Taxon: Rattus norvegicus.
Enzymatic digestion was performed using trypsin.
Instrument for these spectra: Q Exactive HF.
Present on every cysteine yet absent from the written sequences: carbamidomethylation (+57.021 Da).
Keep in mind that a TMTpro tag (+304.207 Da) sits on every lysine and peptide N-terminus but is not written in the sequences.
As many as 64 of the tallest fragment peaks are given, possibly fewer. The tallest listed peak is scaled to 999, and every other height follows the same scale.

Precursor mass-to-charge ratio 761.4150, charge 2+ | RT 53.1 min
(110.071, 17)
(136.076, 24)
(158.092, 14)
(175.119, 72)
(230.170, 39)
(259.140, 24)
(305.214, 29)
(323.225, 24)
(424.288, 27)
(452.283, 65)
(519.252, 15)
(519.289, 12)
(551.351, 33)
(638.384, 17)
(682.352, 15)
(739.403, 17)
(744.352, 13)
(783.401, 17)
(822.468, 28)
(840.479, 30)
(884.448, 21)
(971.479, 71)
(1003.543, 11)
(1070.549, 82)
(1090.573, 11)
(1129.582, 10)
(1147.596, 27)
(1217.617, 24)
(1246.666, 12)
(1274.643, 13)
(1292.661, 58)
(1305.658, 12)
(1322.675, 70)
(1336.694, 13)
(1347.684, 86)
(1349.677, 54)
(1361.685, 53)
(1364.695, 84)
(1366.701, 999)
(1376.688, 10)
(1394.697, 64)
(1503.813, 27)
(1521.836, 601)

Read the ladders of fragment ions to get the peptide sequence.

Precursor record: m/z 761.4150 | charge 2+ | neutral mass 1520.815 Da.

y series from the C-terminal end, starting value H2O + H+ (19.018):
y1 175.119: +156.101 = R
y ion 519.289: +344.170 = a gap, left open
y ion 682.352: +163.063 = Y
y ion 783.401: +101.049 = T
y ion 884.448: +101.047 = T
y ion 971.479: +87.031 = S
y ion 1070.549: +99.070 = V
Last y -> MH+ (whole peptide): 451.27 = F with the terminal +304.21

b fragments, read from the N-terminus, starting with one proton (1.007):
b1 452.283: +451.276 = F with the terminal +304.21
b2 551.351: +99.068 = V
b3 638.384: +87.033 = S
b5 840.479: +202.095 = a gap that could be A + M, or T + T
b6 1003.543: +163.064 = Y
b7 1090.573: +87.030 = S
b8 1147.596: +57.023 = G
b9 1246.666: +99.070 = V
What is left from the last b ion to MH+ less water: 257.15 = a gap that could be R + T

Given the precursor mass, the b ion at 1246.666 and the y ion at 175.119 break bonds that are 101.04 apart: T

The peptide assignment is FVSTTYSGVTR, for which the calculated mass is 1520.816 Da.

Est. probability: 99%
Fragment assignments: Y immonium 136.076; y1-NH3 158.092; y1 175.119; y2-NH3 259.140; cleaved tag 305.214; a1 424.288; b1 452.283; y5 519.289; b2 551.351; b3 638.384; y6 682.352; y7 783.401; b5-H2O 822.468; b5 840.479; y8 884.448; y9 971.479; b6 1003.543; y10 1070.549; b7 1090.573; b8-H2O 1129.582; b8 1147.596; b9 1246.666